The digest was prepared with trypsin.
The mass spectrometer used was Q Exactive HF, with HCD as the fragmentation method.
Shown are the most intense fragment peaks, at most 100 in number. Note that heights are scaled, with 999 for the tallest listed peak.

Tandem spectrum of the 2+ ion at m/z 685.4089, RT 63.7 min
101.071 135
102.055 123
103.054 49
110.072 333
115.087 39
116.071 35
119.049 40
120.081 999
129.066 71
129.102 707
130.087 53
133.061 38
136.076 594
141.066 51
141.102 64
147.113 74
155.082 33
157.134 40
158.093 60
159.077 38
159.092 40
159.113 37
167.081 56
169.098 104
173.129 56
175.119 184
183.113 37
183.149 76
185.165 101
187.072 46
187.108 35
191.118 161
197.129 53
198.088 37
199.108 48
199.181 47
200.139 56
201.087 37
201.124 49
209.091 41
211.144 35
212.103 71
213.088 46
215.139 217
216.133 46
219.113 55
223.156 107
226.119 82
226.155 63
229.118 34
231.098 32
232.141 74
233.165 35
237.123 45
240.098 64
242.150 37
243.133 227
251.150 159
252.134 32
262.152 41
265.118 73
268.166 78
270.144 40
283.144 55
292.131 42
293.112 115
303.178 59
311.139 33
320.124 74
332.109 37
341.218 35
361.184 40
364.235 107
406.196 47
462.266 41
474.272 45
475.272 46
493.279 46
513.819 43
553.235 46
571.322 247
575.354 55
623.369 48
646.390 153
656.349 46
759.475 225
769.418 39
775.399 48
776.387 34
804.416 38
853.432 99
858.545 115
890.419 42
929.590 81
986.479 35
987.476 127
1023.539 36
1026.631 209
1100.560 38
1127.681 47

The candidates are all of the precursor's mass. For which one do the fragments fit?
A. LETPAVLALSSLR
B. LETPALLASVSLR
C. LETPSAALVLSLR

A.

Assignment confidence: confident, 99%
Peak annotations: 102.055 is immonium E, 158.093 is y1-NH3, 175.119 is y1, 215.139 is a2, 243.133 is b2, 462.266 is y4, 513.819 is y10^2, 575.354 is y5, 646.390 is y6, 759.475 is y7, 858.545 is y8, 929.590 is y9, 1026.631 is y10, 1127.681 is y11